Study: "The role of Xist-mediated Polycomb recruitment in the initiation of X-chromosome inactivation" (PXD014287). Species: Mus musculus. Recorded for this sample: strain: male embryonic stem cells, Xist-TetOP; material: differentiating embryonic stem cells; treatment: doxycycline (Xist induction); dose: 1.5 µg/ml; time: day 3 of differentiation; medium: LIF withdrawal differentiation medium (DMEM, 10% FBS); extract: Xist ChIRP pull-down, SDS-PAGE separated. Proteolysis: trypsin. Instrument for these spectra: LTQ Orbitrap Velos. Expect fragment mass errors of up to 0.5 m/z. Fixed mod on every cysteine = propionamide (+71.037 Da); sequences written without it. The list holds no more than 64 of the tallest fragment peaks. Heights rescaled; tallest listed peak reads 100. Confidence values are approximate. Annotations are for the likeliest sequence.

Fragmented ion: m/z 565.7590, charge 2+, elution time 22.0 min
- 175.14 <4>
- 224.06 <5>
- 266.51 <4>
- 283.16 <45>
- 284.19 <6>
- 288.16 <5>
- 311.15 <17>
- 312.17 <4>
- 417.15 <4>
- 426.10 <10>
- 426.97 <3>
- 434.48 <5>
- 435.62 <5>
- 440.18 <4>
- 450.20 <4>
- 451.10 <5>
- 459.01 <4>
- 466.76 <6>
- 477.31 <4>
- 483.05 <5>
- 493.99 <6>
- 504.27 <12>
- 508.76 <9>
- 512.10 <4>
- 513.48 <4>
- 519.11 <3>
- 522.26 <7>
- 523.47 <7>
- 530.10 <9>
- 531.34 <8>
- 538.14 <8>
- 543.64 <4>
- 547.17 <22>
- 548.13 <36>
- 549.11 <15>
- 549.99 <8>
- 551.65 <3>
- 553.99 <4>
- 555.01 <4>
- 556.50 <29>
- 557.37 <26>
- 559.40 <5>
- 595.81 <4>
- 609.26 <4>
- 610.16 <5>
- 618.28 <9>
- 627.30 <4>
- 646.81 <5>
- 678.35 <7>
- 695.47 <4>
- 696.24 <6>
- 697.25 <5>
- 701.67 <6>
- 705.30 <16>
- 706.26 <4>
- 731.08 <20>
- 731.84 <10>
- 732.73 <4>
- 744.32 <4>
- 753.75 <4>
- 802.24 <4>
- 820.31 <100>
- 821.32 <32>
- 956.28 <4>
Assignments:
- 175.14: y1
- 288.16: y2
- 417.15: y3
- 504.27: y4
- 618.28: y5
- 705.30: y6
- 820.31: y7
- 311.15: b2
- 426.10: b3
- 627.30: b5
- 956.28: b8
- 802.24: y7-H2O
- 609.26: b5-H2O
- 610.16: b5-NH3
- 696.24: b6-H2O
- 283.16: a2
- 556.50: precursor-H2O 2+
- 426.97: b3 13C
- 706.26: y6 13C
- 821.32: y7 13C
Possible peptides:
- FYDSNSELR [99%]
Modifications: none
Error: -0.5 ppm
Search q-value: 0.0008
Protein's organism: Mus musculus
Precursor neutral mass: 1129.503 Da